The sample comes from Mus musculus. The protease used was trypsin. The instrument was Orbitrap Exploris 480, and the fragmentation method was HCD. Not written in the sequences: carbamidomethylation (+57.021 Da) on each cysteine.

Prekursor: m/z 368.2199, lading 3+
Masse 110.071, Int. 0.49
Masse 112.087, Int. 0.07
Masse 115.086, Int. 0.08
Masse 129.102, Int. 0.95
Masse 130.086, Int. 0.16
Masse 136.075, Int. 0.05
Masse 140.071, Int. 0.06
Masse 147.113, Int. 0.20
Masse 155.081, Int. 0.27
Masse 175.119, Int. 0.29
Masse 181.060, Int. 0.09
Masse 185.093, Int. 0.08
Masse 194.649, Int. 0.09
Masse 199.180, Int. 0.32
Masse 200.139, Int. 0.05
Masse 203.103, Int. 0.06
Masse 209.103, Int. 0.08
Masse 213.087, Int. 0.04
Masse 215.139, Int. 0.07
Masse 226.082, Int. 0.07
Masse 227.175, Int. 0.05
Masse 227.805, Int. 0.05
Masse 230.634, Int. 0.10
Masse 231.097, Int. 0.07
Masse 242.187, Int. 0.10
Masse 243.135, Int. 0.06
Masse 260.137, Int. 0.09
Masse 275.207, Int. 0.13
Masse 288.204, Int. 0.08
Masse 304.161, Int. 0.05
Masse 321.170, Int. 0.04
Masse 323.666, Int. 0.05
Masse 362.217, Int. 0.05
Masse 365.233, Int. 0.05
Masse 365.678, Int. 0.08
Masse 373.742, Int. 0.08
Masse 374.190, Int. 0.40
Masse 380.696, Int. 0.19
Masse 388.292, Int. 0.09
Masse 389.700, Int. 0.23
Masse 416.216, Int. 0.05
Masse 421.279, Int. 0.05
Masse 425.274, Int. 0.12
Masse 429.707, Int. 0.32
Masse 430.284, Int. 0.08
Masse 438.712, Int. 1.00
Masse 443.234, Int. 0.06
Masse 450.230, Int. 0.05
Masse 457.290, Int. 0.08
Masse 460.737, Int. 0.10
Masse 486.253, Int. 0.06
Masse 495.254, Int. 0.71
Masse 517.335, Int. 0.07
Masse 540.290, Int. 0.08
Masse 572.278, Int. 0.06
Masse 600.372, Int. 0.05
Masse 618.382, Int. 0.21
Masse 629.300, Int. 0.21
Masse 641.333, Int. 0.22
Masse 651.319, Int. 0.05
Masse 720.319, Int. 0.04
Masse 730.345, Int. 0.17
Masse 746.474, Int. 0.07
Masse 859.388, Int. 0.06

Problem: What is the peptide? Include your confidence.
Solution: ENLKTELKK
How sure: very strong
Also possible: nothing close

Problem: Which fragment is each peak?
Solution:
mz,ion
147.113,y1
275.207,y2
388.292,y3
194.649,y3^2
517.335,y4
618.382,y5
746.474,y6
373.742,y6^2
430.284,y7^2
129.102,y1-H2O
130.086,y1-NH3
600.372,y5-H2O
365.233,y6-NH3^2
421.279,y7-H2O^2
226.082,b2-H2O
362.217,prec-H2O^3

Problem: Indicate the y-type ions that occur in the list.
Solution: y1, y2, y3, y4, y5, y6 and y7.

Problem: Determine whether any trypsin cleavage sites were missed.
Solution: Yes: after K4 and K8 (2 in all).

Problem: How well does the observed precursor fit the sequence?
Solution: Computed m/z 368.2204, giving -1.4 ppm error.